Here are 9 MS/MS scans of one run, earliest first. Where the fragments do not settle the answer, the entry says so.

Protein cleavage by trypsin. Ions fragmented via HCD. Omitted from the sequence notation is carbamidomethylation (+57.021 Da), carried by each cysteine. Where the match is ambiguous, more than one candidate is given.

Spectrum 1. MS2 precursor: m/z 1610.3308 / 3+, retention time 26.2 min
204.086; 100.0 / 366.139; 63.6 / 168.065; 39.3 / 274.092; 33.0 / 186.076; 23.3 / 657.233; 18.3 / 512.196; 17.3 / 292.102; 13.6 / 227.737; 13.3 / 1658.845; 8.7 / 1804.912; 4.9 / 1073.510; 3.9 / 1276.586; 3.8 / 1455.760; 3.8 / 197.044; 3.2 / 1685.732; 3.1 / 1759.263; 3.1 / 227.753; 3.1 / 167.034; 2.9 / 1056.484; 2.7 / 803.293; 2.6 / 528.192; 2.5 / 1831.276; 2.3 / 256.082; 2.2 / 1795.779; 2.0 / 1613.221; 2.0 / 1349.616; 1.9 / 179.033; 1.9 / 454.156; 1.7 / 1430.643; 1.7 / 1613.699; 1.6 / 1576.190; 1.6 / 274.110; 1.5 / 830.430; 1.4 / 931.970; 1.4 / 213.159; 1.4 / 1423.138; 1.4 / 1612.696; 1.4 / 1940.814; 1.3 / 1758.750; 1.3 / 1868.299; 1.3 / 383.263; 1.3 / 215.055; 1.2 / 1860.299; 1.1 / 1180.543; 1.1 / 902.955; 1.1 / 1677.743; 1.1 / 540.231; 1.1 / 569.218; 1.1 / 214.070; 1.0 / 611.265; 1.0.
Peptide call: none found

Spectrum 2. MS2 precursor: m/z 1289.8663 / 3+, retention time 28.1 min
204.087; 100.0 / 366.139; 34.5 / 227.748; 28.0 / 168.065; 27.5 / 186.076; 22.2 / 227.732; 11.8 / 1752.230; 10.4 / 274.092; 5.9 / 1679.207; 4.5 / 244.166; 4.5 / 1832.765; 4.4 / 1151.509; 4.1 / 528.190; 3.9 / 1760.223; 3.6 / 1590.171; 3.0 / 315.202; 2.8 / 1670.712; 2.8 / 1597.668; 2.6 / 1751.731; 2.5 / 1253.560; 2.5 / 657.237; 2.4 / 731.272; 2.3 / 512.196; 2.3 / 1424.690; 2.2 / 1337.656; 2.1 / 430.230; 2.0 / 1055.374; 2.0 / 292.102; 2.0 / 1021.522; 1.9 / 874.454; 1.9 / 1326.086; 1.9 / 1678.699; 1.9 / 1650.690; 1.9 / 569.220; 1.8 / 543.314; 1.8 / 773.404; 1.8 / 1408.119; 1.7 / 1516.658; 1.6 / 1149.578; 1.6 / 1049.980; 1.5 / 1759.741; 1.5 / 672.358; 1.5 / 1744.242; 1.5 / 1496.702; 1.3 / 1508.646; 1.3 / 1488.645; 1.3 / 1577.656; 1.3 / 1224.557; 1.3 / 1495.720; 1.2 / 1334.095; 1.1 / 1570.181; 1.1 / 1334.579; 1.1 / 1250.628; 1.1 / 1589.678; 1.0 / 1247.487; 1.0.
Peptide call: GTNESDASSTQFTTEIDAPK, glycosylated (about 1769 Da of glycan, composition uncertain)
Probability correct: 0.90
Assigned peaks:
| m/z | ion |
|---|---|
| 204.087 | oxonium HexNAc |
| 366.139 | oxonium HexHexNAc |
| 168.065 | oxonium HexNAc-2H2O |
| 186.076 | oxonium HexNAc-H2O |
| 244.166 | y2 |
| 1151.509 | Y1(2+) |
| 528.190 | oxonium Hex2HexNAc |
| 315.202 | y3 |
| 512.196 | oxonium HexHexNAcFuc |
| 1424.690 | y13 |
| 1337.656 | y12 |
| 430.230 | y4 |
| 1021.522 | y9 |
| 874.454 | y8 |
| 1326.086 | Y2+Fuc(2+) |
| 543.314 | y5 |
| 773.404 | y7 |
| 1149.578 | y10 |
| 1049.980 | Y0(2+) |
| 672.358 | y6 |
| 1495.720 | y14 |
| 1250.628 | y11 |

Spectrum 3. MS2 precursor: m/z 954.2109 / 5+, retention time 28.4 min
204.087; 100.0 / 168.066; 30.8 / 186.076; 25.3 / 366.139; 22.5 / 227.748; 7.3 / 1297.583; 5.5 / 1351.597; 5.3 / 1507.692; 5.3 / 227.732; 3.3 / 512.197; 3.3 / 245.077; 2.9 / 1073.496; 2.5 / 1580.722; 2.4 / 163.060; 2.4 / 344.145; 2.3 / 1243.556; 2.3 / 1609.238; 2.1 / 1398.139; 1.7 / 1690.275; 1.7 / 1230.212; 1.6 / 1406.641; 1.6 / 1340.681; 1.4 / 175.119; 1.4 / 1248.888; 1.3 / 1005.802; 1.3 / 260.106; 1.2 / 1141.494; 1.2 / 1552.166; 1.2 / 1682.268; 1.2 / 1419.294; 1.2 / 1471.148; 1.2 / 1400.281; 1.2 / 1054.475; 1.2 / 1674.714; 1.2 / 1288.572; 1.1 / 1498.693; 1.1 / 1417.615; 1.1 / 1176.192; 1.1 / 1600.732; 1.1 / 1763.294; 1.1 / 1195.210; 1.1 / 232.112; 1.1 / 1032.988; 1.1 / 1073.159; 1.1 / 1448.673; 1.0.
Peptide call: no confident match

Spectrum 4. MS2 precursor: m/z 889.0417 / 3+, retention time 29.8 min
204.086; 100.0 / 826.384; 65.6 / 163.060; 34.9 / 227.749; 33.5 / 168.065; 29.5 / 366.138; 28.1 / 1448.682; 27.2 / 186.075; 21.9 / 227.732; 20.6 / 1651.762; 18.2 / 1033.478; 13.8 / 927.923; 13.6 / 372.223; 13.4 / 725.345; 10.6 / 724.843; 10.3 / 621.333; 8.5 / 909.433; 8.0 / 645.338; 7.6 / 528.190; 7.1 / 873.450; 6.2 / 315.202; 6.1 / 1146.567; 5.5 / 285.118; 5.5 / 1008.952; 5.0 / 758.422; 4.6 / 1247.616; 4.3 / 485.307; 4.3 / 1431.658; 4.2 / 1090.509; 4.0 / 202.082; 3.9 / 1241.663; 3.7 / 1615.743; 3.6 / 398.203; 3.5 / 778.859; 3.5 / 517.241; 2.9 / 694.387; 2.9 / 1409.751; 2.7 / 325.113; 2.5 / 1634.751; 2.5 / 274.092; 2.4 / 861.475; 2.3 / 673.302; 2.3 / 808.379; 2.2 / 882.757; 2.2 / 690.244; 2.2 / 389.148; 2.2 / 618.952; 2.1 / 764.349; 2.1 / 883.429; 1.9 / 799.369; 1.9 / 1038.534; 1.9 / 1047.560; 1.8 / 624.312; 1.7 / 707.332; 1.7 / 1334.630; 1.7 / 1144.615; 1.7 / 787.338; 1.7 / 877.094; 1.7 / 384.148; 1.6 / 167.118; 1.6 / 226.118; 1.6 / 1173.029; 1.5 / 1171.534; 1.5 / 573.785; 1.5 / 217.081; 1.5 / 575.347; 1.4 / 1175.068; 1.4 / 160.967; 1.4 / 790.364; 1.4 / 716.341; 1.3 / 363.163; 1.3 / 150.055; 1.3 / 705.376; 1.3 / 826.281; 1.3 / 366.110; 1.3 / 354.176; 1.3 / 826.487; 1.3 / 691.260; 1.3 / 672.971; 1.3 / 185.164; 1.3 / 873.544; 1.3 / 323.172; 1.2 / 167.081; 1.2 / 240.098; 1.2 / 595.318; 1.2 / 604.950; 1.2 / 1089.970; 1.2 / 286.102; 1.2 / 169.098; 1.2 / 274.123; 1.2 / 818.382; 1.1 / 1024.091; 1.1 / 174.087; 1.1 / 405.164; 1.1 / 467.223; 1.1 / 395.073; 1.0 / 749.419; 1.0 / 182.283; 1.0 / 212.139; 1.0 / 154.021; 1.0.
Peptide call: N(HexNAc2Hex5)STLCDLCIGPAK
Probability correct: 0.90
Molecular formula: C105H177N19O56S2
Calculated mass: 2664.1028 Da
Precursor mass error: +0.2 ppm
Assigned peaks:
| m/z | ion |
|---|---|
| 204.086 | oxonium HexNAc |
| 826.384 | Y1(2+) |
| 168.065 | oxonium HexNAc-2H2O |
| 366.138 | oxonium HexHexNAc |
| 1448.682 | Y0 |
| 186.075 | oxonium HexNAc-H2O |
| 1651.762 | Y1 |
| 1033.478 | y9 |
| 927.923 | Y2(2+) |
| 372.223 | y4 |
| 725.345 | Y0(2+) iso1 |
| 724.843 | Y0(2+) |
| 645.338 | y6 |
| 528.190 | oxonium Hex2HexNAc |
| 873.450 | y8 |
| 315.202 | y3 |
| 1146.567 | y10 |
| 285.118 | b3-H2O |
| 1008.952 | Y3(2+) |
| 758.422 | y7 |
| 1247.616 | y11 |
| 485.307 | y5 |
| 202.082 | b2 |
| 398.203 | b4-H2O |
| 517.241 | y9(2+) |
| 673.302 | Y3(3+) iso1 |
| 389.148 | int LCD |
| 618.952 | Y2(3+) |
| 624.312 | y11(2+) |
| 1334.630 | y12 |
| 226.118 | int GPA |
| 573.785 | y10(2+) |
| 672.971 | Y3(3+) |
| 323.172 | y6(2+) |
| 1089.970 | Y4(2+) |
| 286.102 | b3-NH3 |
| 169.098 | int PA |
| 274.123 | int LC |
| 174.087 | a2 |

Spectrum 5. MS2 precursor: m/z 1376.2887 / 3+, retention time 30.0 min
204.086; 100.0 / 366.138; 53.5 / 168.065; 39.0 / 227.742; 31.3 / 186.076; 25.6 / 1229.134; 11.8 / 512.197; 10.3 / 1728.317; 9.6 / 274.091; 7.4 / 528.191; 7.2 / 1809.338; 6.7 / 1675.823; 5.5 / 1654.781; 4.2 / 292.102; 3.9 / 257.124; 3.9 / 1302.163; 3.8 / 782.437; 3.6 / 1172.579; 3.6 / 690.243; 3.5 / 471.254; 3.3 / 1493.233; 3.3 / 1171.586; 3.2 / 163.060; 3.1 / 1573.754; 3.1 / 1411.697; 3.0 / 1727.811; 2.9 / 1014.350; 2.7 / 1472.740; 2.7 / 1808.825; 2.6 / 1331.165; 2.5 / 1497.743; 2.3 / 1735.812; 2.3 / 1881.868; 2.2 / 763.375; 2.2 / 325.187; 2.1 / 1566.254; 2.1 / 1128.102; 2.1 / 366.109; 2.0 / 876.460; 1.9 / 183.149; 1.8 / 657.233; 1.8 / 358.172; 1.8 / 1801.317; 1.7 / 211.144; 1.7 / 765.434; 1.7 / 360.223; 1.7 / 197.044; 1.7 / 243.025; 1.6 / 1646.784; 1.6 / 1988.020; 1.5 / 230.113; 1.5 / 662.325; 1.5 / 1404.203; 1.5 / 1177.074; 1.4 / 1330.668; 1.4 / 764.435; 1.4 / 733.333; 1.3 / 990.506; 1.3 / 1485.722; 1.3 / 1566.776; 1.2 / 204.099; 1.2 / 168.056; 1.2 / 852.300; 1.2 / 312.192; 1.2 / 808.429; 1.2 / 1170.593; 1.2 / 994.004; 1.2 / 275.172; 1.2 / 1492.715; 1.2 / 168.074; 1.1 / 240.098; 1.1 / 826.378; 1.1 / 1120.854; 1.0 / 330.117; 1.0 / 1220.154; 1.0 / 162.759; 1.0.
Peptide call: ITQQPLTPASQVNLTCQVQK carrying about 1873 Da of N-glycan of unsettled composition
Probability correct: 0.90
Assigned peaks:
| m/z | ion |
|---|---|
| 204.086 | oxonium HexNAc |
| 366.138 | oxonium HexHexNAc |
| 168.065 | oxonium HexNAc-2H2O |
| 186.076 | oxonium HexNAc-H2O |
| 1229.134 | Y1(2+) |
| 274.091 | oxonium NeuAc-H2O |
| 528.191 | oxonium Hex2HexNAc |
| 292.102 | oxonium NeuAc |
| 257.124 | int QQ |
| 782.437 | b7 |
| 471.254 | b4 |
| 1573.754 | Y5(2+) |
| 1411.697 | Y3(2+) |
| 1472.740 | y13 |
| 1331.165 | Y2(2+) iso1 |
| 763.375 | y6 |
| 325.187 | b3-H2O |
| 876.460 | y7 |
| 183.149 | int PL-CO |
| 657.233 | oxonium HexHexNAcNeuAc |
| 358.172 | int TQQ |
| 211.144 | int PL |
| 230.113 | int TQ |
| 662.325 | y5 |
| 1330.668 | Y2(2+) |
| 764.435 | b7-H2O |
| 990.506 | y8 |
| 312.192 | int PLT |
| 275.172 | y2 |
| 1492.715 | Y4(2+) |

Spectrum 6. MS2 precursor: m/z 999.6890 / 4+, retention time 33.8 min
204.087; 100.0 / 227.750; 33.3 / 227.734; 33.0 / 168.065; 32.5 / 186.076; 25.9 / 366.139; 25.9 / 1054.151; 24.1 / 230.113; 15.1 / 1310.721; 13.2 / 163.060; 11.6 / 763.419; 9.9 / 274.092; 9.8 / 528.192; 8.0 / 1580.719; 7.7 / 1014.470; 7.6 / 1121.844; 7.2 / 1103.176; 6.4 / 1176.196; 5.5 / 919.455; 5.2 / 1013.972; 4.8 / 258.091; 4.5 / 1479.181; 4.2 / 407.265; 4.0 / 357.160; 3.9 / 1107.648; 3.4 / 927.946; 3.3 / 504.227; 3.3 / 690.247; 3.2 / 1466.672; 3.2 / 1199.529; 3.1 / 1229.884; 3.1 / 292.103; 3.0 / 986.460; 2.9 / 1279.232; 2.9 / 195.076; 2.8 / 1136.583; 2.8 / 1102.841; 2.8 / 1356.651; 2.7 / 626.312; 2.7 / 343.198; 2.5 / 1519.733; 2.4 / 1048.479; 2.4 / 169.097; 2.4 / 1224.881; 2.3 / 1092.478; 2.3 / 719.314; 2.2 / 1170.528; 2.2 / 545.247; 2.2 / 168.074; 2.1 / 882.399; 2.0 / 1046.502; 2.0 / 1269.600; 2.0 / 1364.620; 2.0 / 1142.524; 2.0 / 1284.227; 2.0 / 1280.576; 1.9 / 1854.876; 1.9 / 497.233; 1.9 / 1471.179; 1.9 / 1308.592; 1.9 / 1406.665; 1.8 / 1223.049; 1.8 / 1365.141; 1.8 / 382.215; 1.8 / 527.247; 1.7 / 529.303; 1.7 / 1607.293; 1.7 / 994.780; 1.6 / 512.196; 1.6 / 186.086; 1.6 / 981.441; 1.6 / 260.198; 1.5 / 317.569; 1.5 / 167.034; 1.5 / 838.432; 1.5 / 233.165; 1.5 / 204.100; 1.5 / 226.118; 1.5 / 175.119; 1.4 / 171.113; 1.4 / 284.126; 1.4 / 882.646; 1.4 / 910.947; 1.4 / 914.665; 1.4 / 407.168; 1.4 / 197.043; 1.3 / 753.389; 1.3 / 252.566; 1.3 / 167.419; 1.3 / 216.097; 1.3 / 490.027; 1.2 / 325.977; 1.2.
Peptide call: TQLGNCSGIGDPTHYGYSTGQPCVFIK plus an N-glycan near 1038 Da; its composition is open
Probability correct: 0.90
Assigned peaks:
| m/z | ion |
|---|---|
| 204.087 | oxonium HexNAc |
| 168.065 | oxonium HexNAc-2H2O |
| 186.076 | oxonium HexNAc-H2O |
| 366.139 | oxonium HexHexNAc |
| 1054.151 | Y1(3+) |
| 230.113 | b2 |
| 763.419 | y6 |
| 528.192 | oxonium Hex2HexNAc |
| 1580.719 | Y1(2+) |
| 1014.470 | y18(2+) iso1 |
| 1121.844 | Y2(3+) |
| 1103.176 | Y1+Fuc(3+) iso1 |
| 1013.972 | y18(2+) |
| 258.091 | int PC |
| 1479.181 | Y0(2+) |
| 407.265 | y3 |
| 357.160 | int PCV |
| 927.946 | y16(2+) |
| 504.227 | int PCVF |
| 1229.884 | Y4(3+) |
| 986.460 | Y0(3+) |
| 1136.583 | y10 |
| 1102.841 | Y1+Fuc(3+) |
| 1356.651 | y12 |
| 343.198 | b3 |
| 1519.733 | y13 |
| 719.314 | int PTHYGY |
| 1170.528 | Y2+Fuc(3+) |
| 1364.620 | y25(2+) |
| 1142.524 | y21(2+) |
| 1854.876 | y16 |
| 497.233 | b5-NH3 |
| 382.215 | y6(2+) |
| 512.196 | oxonium HexHexNAcFuc |
| 186.086 | int GQ |
| 260.198 | y2 |
| 226.118 | int QP |
| 171.113 | int LG |

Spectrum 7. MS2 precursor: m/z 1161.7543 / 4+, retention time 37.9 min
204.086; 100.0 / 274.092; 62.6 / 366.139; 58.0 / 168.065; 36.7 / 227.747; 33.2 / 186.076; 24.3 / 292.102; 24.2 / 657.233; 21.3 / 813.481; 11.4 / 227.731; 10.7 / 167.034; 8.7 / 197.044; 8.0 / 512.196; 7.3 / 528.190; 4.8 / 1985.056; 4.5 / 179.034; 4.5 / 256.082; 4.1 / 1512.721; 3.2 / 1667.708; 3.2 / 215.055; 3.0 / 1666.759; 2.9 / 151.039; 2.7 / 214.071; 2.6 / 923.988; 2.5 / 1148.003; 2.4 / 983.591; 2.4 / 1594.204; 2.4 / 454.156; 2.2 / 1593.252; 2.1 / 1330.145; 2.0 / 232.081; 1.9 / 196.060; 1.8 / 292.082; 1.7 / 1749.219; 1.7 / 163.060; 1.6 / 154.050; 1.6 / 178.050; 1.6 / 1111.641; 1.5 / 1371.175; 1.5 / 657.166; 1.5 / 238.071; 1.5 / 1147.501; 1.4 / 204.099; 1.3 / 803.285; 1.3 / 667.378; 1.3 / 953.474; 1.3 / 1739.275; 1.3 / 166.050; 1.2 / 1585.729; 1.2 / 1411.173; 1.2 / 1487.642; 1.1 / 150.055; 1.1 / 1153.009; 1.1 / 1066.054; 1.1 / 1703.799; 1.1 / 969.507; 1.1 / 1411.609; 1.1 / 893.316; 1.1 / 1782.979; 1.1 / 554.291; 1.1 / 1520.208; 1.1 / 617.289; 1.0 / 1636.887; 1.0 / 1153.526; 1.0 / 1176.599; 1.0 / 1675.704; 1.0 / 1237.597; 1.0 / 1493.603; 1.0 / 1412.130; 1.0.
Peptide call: no reliable match

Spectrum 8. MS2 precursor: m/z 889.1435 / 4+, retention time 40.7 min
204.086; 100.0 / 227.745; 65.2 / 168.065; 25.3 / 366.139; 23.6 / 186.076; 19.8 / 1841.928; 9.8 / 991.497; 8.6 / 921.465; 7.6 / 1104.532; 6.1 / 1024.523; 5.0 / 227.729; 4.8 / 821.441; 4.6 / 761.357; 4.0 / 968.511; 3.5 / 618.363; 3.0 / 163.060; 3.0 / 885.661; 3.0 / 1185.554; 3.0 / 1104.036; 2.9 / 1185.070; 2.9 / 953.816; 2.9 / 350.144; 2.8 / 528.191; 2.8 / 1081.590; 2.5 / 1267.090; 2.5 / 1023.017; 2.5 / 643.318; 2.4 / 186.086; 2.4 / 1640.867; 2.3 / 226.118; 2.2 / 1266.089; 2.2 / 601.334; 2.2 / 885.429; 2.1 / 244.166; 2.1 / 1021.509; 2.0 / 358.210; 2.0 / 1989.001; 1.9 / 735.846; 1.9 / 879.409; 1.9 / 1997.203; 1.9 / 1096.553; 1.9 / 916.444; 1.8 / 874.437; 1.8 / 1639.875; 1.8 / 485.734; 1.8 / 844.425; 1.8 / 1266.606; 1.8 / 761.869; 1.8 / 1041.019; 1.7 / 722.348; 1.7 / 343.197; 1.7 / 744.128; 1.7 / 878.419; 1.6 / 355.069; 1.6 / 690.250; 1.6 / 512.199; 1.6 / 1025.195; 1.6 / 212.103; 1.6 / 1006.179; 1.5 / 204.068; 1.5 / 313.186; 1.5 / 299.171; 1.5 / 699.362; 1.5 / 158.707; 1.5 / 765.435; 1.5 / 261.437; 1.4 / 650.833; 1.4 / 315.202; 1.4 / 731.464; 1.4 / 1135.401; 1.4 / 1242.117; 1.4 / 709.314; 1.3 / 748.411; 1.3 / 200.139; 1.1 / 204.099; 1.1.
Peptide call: MTQESALIFPFLNK with an N-glycan of about 1915 Da, composition not settled
Probability correct: 0.90
Assigned peaks:
| m/z | ion |
|---|---|
| 204.086 | oxonium HexNAc |
| 168.065 | oxonium HexNAc-2H2O |
| 366.139 | oxonium HexHexNAc |
| 186.076 | oxonium HexNAc-H2O |
| 1841.928 | Y1 |
| 921.465 | Y1(2+) |
| 1104.532 | Y3(2+) iso1 |
| 761.357 | b7 |
| 618.363 | y5 |
| 1104.036 | Y3(2+) |
| 1185.070 | Y4(2+) |
| 528.191 | oxonium Hex2HexNAc |
| 1023.017 | Y2(2+) |
| 1266.089 | Y5(2+) |
| 601.334 | y5-NH3 |
| 1021.509 | b9 |
| 874.437 | b8 |
| 512.199 | oxonium HexHexNAcFuc |
| 765.435 | y6 |
| 748.411 | y6-NH3 |

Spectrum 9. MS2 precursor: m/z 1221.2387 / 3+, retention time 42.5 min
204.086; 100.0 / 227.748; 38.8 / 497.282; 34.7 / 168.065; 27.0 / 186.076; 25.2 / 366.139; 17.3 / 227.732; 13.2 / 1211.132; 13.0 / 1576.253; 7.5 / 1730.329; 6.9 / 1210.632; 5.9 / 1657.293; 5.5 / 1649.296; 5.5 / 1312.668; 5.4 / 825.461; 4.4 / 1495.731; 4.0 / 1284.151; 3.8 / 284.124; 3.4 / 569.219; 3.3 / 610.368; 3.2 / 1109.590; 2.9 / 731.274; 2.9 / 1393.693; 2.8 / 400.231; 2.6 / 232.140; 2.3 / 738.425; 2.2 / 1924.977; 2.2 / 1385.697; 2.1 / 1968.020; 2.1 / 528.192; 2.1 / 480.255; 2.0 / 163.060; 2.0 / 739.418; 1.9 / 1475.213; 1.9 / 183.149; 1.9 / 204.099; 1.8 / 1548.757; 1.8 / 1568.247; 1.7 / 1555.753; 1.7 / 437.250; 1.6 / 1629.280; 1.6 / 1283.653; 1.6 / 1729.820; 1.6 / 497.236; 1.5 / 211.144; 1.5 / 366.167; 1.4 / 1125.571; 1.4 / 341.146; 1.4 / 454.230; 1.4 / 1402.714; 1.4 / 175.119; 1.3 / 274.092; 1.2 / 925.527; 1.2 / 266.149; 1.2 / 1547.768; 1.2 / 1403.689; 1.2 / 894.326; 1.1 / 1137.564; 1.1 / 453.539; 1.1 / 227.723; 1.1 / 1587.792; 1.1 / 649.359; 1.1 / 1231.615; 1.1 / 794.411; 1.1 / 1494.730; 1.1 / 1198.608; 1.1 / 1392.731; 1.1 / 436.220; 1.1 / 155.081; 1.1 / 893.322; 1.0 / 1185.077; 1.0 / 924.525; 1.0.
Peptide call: IGPGEPLELLCN(HexNAc4Hex3Fuc1)VSGALPPAGR
Probability correct: 0.90
Molecular formula: C153H253N31O69S
Calculated mass: 3660.6962 Da
Precursor mass error: -0.5 ppm
Assigned peaks:
| m/z | ion |
|---|---|
| 204.086 | oxonium HexNAc |
| 497.282 | y5 |
| 168.065 | oxonium HexNAc-2H2O |
| 186.076 | oxonium HexNAc-H2O |
| 366.139 | oxonium HexHexNAc |
| 1211.132 | Y1(2+) iso1 |
| 1210.632 | Y1(2+) |
| 825.461 | y9 |
| 1284.151 | Y1+Fuc(2+) iso1 |
| 284.124 | int PGE |
| 610.368 | y6 |
| 400.231 | y4 |
| 232.140 | y2 |
| 738.425 | y8 |
| 1968.020 | b20-H2O |
| 528.192 | oxonium Hex2HexNAc |
| 480.255 | y5-NH3 |
| 183.149 | int PL-CO |
| 1283.653 | Y1+Fuc(2+) |
| 211.144 | int PL |
| 341.146 | int GPGE |
| 454.230 | b5 |
| 175.119 | y1 |
| 266.149 | int PPA |
| 1198.608 | y12 |
| 1392.731 | b13 |
| 436.220 | b5-H2O |
| 155.081 | int GP |
| 924.525 | y10 |